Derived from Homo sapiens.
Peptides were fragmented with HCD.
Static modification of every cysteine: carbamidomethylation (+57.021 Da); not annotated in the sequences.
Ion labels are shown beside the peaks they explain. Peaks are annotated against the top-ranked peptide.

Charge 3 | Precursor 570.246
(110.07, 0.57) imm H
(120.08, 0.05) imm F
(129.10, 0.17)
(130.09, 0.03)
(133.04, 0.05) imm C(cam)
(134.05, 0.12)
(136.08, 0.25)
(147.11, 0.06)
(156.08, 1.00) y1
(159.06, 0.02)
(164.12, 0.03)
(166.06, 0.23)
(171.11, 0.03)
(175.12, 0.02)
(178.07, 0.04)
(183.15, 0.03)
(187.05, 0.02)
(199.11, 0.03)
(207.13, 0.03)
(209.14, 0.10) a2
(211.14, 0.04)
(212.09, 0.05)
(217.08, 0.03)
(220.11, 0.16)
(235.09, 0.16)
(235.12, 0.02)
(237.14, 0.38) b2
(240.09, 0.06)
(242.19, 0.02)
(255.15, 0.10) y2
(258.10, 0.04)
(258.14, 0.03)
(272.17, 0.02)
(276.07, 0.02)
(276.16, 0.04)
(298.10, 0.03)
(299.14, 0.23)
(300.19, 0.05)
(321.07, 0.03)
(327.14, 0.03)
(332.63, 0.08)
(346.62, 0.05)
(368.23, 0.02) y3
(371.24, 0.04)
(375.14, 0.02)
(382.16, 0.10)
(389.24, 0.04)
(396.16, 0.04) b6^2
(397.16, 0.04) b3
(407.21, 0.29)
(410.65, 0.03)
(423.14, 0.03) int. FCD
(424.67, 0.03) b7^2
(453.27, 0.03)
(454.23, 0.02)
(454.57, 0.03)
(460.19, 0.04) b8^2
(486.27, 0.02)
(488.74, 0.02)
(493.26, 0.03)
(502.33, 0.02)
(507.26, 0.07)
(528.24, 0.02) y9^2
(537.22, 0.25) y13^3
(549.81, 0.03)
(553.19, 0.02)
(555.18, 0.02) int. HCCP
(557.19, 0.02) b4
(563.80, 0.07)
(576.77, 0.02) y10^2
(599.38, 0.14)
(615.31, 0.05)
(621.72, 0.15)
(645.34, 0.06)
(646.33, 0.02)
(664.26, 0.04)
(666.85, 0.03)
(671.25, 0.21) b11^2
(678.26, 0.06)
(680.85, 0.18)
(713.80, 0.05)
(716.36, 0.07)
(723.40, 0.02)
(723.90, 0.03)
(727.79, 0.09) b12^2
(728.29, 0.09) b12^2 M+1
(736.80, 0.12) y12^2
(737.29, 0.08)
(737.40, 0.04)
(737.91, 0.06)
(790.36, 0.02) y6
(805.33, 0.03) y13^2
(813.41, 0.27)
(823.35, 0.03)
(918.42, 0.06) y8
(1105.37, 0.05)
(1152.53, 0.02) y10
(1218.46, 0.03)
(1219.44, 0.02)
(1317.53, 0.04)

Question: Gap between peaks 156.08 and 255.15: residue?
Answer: The peaks are 99.07 apart, matching valine (V) with residue mass 99.07.

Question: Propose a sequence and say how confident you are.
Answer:
#1 VHCCPHGAFCDLVH, probability 99%